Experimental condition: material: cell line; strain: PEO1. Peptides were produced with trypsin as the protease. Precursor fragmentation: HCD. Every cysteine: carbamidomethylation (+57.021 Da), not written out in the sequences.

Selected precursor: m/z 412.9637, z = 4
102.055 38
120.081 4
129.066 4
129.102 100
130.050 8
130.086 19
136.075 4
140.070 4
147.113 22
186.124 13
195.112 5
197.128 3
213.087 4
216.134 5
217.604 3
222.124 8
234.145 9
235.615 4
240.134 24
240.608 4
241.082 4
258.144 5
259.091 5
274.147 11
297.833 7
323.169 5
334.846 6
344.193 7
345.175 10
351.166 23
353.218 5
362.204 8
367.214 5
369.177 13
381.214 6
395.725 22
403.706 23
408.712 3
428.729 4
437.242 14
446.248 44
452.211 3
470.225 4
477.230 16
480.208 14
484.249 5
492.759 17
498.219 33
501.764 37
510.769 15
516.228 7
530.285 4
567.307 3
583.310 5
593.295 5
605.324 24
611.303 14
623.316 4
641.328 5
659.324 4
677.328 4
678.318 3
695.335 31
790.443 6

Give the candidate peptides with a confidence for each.
  EKEELETGKKDQSK (0.99)

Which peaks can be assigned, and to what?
[(147.11, "y1 +K"), (234.15, "y2 +S"), (362.20, "y3 +Q"), (477.23, "y4 +D"), (605.32, "y5 +K"), (367.21, "y6^2+ +K"), (790.44, "y7 +G"), (395.73, "y7^2+"), (446.25, "y8^2+ +T"), (297.83, "y8^3+"), (510.77, "y9^2+ +E"), (567.31, "y10^2+ +L"), (258.14, "b2 +EK"), (516.23, "b4 +EE"), (129.10, "y1-18"), (130.09, "y1-17"), (216.13, "y2-18"), (344.19, "y3-18"), (345.18, "y3-17"), (437.24, "y8-18^2+"), (501.76, "y9-18^2+"), (623.32, "y11-17^2+"), (240.13, "b2-18"), (369.18, "b3-18"), (498.22, "b4-18"), (611.30, "b5-18"), (102.06, "a1"), (408.71, "precursor-17^4+"), (186.12, "int GK"), (241.08, "int EE-18"), (259.09, "int EE")]

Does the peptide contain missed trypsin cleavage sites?
3 in total, after K2, K9 and K10.

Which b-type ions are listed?
b2 and b4.

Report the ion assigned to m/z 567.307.
The annotation at m/z 567.307 is y10^2+, which stands for the last 10 residues (LETGKKDQSK), charge 2+.